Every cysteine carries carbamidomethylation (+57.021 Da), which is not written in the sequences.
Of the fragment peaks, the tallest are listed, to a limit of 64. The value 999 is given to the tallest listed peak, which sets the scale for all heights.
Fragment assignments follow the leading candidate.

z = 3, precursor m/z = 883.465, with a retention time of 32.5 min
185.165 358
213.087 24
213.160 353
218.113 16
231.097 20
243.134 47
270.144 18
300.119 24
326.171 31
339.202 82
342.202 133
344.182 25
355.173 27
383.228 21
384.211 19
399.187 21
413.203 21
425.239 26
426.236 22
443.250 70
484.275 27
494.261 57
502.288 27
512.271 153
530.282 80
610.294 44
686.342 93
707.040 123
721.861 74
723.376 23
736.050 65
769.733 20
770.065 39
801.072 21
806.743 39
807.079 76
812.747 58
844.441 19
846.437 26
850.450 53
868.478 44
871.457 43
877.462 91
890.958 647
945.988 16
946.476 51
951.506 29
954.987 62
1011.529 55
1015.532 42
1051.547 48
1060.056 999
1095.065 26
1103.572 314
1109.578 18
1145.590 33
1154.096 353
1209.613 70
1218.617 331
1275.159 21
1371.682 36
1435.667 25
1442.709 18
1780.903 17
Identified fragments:
mz,ion
218.113,y2
355.173,y3
610.294,y6
723.376,y7
1371.682,y12
686.342,y12 2+
1442.709,y13
721.861,y13 2+
1780.903,y16
890.958,y16 2+
954.987,y17 2+
1011.529,y18 2+
1060.056,y19 2+
1103.572,y20 2+
1154.096,y21 2+
769.733,y21 3+
1218.617,y22 2+
812.747,y22 3+
1275.159,y23 2+
213.160,b2
342.202,b3
443.250,b4
530.282,b5
868.478,b8
945.988,y17-H2O 2+
946.476,y17-NH3 2+
1051.547,y19-NH3 2+
1095.065,y20-NH3 2+
1145.590,y21-NH3 2+
1209.613,y22-H2O 2+
425.239,b4-H2O
512.271,b5-H2O
185.165,a2
502.288,a5
877.462,p-H2O 3+
213.087,internal ET-H2O
231.097,internal ET
243.134,internal LE
326.171,internal LET-H2O
339.202,internal PLQ
344.182,internal LET
426.236,internal SPLQ
770.065,y21 3+ isotope
What it could be: {"VLETSPLQPQIAPHREELGPTHQA": 0.99}
Calculated monoisotopic mass: 2647.3718 Da
Explained intensity: 87%
Cleavages seen: 14 of 23
Measured neutral mass: 2647.373 Da

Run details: Conditions of this sample: run type: standard. MS/MS fragmentation: HCD. Origin: chemical peptide synthesis.